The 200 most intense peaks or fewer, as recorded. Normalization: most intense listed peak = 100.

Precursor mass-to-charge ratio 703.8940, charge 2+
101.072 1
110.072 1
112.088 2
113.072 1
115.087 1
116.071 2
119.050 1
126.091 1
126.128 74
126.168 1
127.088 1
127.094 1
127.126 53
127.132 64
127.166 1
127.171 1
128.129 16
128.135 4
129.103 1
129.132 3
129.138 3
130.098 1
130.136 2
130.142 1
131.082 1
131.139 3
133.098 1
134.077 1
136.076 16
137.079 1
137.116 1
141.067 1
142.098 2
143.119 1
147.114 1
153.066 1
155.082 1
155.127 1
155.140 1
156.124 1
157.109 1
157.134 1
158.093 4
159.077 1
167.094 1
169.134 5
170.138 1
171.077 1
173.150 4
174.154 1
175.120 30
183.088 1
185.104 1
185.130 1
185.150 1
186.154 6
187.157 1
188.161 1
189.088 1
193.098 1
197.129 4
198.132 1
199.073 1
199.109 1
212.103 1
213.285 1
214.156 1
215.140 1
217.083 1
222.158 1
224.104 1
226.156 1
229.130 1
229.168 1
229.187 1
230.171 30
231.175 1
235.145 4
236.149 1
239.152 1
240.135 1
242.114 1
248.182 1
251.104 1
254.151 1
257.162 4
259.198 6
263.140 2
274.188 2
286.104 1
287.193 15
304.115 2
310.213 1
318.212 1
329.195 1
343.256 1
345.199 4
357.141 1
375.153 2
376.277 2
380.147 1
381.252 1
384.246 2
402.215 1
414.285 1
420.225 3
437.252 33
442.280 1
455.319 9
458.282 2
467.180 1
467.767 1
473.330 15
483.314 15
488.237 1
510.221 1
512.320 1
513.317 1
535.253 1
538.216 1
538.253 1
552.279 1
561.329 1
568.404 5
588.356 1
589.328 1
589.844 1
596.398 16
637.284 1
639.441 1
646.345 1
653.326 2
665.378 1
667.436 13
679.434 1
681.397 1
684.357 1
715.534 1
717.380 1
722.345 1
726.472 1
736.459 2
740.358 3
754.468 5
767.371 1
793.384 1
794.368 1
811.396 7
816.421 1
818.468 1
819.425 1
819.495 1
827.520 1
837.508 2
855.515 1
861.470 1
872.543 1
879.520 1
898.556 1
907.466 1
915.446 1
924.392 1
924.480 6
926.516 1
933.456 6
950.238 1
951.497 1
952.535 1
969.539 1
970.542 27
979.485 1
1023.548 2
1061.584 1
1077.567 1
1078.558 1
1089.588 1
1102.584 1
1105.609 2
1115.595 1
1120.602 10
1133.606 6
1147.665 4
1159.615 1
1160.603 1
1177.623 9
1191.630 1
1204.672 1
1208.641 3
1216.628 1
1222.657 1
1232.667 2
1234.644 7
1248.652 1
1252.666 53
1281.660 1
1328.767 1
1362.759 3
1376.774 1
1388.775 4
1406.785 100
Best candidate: [TMT6plex]-GPVIASTDYVR (0.99)
Elemental formula: C60[13C]4H104N15[15N]O19
Calculated monoisotopic mass: 1405.7768 Da
Error: -2.4 ppm
Bonds covered: 10 of 10
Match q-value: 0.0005
From protein: Pyruvate dehydrogenase E1 component (pdhA, Q59097)
Location: 805-815
Fragment matches: 112.088 [Imm-R-17], 126.128 [reporter ion], 127.126 [reporter ion], 127.132 [reporter ion], 128.129 [reporter ion], 128.135 [reporter ion], 129.132 [reporter ion], 129.138 [reporter ion], 130.136 [reporter ion], 130.142 [reporter ion], 131.082 [int AS-28], 131.139 [reporter ion], 136.076 [Imm-Y], 137.079 [Imm-Y iso1], 141.067 [int AS-18], 157.109 [y1-18], 157.134 [int IA-28], 158.093 [y1-17], 159.077 [int AS], 169.134 [int PV-28], 170.138 [int PV-28 iso1], 171.077 [int ST-18], 175.120 [y1], 185.130 [int IA], 189.088 [int ST], 197.129 [int PV], 198.132 [int PV iso1], 199.073 [int TD-18], 217.083 [int TD], 230.171 [whole tag], 231.175 [whole tag iso1], 235.145 [int YV-28], 236.149 [int YV-28 iso1], 257.162 [y2-17], 259.198 [a1], 263.140 [int YV], 274.188 [y2], 286.104 [int STD-18], 287.193 [b1], 304.115 [int STD], 310.213 [int PVI], 375.153 [int ASTD], 380.147 [int TDY], 381.252 [int PVIA], 384.246 [b2], 420.225 [y3-17], 437.252 [y3], 455.319 [a3], 467.180 [int STDY], 483.314 [b3], 535.253 [y4-17], 552.279 [y4], 568.404 [a4], 596.398 [b4], 639.441 [a5], 653.326 [y5], 667.436 [b5], 722.345 [y6-18], 726.472 [a6], 736.459 [b6-18], 740.358 [y6], 754.468 [b6], 793.384 [y7-18], 794.368 [y7-17], 811.396 [y7], 827.520 [a7], 837.508 [b7-18], 855.515 [b7], 924.480 [y8], 952.535 [b8-18], 970.542 [b8], 1023.548 [y9], 1102.584 [y10-18], 1105.609 [a9], 1115.595 [b9-18], 1120.602 [y10], 1133.606 [b9], 1232.667 [b10], 1406.785 [precursor]

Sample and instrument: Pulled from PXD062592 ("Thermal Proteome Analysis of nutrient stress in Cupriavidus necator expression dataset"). This sample is of Cupriavidus necator H16 origin. Recorded for this sample: strain: H16; material: cells. Digestion was done with trypsin. The data come from Q Exactive. Where isotope peaks gave a fragment's charge, it was converted to its singly charged m/z.